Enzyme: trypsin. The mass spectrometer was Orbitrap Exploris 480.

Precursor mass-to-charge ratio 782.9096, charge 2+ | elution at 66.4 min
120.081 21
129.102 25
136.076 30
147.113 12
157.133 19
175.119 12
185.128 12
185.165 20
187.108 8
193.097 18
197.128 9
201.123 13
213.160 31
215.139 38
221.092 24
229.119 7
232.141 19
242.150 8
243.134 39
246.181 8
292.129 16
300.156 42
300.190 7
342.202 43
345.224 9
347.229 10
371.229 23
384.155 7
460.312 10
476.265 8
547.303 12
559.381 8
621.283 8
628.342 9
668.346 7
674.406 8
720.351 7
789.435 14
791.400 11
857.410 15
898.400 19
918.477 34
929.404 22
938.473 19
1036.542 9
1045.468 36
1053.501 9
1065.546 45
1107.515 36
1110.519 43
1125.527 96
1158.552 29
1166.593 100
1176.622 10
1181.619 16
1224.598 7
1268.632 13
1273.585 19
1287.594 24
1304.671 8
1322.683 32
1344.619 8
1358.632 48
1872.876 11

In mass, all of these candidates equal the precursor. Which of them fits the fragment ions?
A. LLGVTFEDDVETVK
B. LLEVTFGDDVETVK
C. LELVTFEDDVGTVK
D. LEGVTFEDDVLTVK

D
Series b and y, matched ions: 4 for A, 5 for B, 6 for C and 13 for D.

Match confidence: 99%
Peak labels: {"147.11": "y_1 +K", "246.18": "y_2 +V", "347.23": "y_3 +T", "460.31": "y_4 +L", "559.38": "y_5 +V", "674.41": "y_6 +D", "789.44": "y_7 +D", "918.48": "y_8 +E", "1065.55": "y_9 +F", "1166.59": "y_10 +T", "1322.68": "y_12 +GV", "243.13": "b_2 +LE", "300.16": "b_3 +G", "129.10": "y_1-H2O", "1304.67": "y_12-H2O", "215.14": "a_2", "120.08": "immonium F"}